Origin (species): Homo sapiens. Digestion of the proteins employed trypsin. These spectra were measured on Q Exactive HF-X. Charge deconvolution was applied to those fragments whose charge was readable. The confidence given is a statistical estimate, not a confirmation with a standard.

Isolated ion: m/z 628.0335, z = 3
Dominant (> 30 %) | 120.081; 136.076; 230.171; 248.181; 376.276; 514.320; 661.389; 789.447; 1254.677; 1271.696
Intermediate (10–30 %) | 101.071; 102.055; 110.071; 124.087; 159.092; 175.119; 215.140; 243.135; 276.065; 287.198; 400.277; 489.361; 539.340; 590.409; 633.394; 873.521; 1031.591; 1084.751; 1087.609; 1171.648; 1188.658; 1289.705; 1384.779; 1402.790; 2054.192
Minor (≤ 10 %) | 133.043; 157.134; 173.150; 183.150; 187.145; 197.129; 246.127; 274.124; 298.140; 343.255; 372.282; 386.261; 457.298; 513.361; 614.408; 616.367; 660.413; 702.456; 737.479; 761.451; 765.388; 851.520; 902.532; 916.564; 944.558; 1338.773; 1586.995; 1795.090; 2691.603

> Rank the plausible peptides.
[TMT6plex]-LNGFQLENFTLK[TMT6plex]
Certainty: 99%

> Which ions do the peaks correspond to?
immonium Q (101.071), immonium E (102.055), immonium F (120.081), whole tag (230.171), y3-NH3^2 (287.198), b1 (343.255), y1 (376.276), b2 (457.298), y2 (489.361), b3 (514.320), y3 (590.409), a4 (633.394), b4 (661.389), y4 (737.479), a5 (761.451), b5 (789.447), y5 (851.520), b6 (902.532)

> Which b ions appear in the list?
b1, b2, b3, b4, b5 and b6.